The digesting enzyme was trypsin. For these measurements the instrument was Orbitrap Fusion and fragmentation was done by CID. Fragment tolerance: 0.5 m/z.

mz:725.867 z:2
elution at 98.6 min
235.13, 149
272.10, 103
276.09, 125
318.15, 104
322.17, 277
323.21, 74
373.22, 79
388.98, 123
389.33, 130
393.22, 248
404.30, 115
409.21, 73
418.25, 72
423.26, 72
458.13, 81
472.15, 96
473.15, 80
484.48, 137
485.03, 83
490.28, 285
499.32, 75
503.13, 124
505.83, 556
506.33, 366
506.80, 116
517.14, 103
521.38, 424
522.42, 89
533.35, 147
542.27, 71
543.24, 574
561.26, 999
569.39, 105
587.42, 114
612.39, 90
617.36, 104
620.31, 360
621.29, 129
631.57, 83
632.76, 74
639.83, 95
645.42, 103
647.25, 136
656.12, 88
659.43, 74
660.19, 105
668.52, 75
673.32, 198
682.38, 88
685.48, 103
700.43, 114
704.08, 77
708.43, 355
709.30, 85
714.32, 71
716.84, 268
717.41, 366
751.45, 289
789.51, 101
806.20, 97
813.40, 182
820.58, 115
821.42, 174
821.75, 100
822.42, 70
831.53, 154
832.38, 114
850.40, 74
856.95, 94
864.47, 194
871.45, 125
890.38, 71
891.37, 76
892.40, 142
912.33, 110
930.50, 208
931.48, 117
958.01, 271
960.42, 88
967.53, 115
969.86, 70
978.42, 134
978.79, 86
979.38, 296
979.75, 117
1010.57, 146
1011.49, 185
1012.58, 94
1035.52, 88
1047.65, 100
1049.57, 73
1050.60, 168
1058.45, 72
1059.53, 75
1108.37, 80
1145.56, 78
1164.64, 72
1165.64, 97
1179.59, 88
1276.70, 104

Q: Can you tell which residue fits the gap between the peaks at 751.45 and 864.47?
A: Measured gap 113.02 versus residue mass 113.08: a match to leucine or isoleucine (L/I).

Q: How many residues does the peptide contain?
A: It has 13 residues.

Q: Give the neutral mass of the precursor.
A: 1449.719 Da, the result of (m/z minus 1.00728) times 2.

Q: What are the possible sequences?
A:
  TAVADELMVQAFR [very strong]

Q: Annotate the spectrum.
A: 322.17 (y2); 393.22 (y3); 521.38 (y4); 620.31 (y5); 751.45 (y6); 864.47 (y7); 1179.59 (y10); 639.83 (y11^2); 272.10 (b3); 458.13 (b5); 587.42 (b6); 700.43 (b7); 831.53 (b8); 930.50 (b9); 1058.45 (b10); 1276.70 (b12); 682.38 (b7-H2O); 813.40 (b8-H2O); 716.84 (parent-H2O^2); 522.42 (y4 isotope); 621.29 (y5 isotope); 931.48 (b9 isotope)

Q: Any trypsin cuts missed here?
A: It has none.